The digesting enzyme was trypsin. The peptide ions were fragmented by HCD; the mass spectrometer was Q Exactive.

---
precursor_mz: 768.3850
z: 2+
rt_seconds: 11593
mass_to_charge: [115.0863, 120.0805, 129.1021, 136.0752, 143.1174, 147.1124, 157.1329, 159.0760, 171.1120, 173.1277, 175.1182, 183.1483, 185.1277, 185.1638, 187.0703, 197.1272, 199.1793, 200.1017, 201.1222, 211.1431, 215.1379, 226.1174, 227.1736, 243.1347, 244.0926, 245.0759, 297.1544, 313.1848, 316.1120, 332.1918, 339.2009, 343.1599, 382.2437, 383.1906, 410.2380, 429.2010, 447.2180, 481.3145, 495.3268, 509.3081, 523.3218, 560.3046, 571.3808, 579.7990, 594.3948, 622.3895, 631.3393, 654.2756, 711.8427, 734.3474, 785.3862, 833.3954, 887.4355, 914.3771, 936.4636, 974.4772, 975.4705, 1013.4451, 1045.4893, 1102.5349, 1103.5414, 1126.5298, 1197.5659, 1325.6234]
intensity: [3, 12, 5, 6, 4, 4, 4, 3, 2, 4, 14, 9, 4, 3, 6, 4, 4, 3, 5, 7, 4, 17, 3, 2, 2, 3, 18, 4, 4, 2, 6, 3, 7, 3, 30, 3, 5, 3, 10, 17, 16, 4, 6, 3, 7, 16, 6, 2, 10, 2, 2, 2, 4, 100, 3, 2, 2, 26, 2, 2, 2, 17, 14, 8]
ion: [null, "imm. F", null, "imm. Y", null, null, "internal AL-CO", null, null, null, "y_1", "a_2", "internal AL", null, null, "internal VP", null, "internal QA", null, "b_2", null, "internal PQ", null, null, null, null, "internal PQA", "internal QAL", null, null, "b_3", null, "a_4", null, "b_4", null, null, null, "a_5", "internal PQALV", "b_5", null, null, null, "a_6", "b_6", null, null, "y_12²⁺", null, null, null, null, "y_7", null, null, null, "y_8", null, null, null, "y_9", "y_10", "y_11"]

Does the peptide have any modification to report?
Yes. On the peptide: carbamidomethylation on C11.

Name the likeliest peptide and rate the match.
LPQALVPYFGC[Carbamidomethyl]DR - 99%

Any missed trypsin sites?
No, none.